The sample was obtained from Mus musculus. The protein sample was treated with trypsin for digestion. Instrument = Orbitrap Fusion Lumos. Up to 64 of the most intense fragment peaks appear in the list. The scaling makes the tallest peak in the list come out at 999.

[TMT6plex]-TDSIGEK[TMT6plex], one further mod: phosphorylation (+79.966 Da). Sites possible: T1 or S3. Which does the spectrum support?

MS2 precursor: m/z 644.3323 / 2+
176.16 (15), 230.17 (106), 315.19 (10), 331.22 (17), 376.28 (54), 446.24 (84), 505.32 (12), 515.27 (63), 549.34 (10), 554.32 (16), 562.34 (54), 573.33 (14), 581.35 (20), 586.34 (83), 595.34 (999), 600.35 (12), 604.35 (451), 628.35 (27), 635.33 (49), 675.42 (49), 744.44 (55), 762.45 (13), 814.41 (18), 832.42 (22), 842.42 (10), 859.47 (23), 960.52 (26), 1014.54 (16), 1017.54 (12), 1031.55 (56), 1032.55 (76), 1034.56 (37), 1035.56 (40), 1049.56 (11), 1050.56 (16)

The modified site is S3, giving [TMT6plex]-TDS[Phospho]IGEK[TMT6plex]. Putting the modification on S3 matches b_1+ at 331.22, b_2+ at 446.24 and y_5+ at 842.42; putting it on T1 does not.

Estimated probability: 99%
Explained peaks:
| m/z | ion |
|---|---|
| 376.28 | y_1+ |
| 505.32 | y_2+ |
| 562.34 | y_3+ |
| 675.42 | y_4+ |
| 842.42 | y_5+ |
| 331.22 | b_1+ |
| 446.24 | b_2+ |
| 744.44 | y_5-H3PO4+ |
| 859.47 | y_6-H3PO4+ |
| 515.27 | b_3-H3PO4+ |
| 628.35 | b_4-H3PO4+ |
| 814.41 | b_6-H3PO4+ |
| 595.34 | parent-H3PO4++ |
| 635.33 | parent-H2O++ |
| 230.17 | whole tag |